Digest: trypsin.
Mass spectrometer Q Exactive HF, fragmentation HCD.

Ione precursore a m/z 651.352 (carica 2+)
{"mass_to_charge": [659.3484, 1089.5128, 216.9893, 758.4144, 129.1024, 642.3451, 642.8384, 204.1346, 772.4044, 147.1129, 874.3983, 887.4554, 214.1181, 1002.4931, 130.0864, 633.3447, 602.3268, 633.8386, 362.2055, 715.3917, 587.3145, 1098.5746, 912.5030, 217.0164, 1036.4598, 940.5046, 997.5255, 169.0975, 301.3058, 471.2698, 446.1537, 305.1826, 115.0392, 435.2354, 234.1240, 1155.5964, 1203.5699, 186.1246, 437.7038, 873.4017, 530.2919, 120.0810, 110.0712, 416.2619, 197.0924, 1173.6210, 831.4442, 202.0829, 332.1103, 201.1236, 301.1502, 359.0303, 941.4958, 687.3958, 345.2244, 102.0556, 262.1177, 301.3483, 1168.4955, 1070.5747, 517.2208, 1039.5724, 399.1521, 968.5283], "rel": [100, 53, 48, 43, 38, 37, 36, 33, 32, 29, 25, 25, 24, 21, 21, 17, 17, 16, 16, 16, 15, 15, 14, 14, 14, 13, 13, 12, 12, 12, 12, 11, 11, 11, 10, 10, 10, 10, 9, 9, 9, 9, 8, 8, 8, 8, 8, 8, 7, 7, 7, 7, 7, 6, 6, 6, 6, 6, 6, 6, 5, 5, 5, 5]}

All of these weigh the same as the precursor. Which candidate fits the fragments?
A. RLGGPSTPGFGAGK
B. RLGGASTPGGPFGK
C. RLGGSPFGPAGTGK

C: RLGGSPFGPAGTGK.

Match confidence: 0.99
Labelled peaks: 120.0810 = Imm-F | 129.1024 = y1-H2O | 130.0864 = y1-NH3 | 147.1129 = y1 | 186.1246 = y2-H2O | 202.0829 = GGS internal | 204.1346 = y2 | 305.1826 = y3 | 362.2055 = y4 | 435.2354 = b9++ | 471.2698 = b5 | 530.2919 = y6 | 587.3145 = y7 | 642.3451 = precursor-H2O++ | 642.8384 = precursor-NH3++ | 687.3958 = a7 | 715.3917 = b7 | 772.4044 = b8 | 831.4442 = y9 | 912.5030 = a10 | 940.5046 = b10 | 997.5255 = b11 | 1070.5747 = a12 | 1098.5746 = b12 | 1155.5964 = b13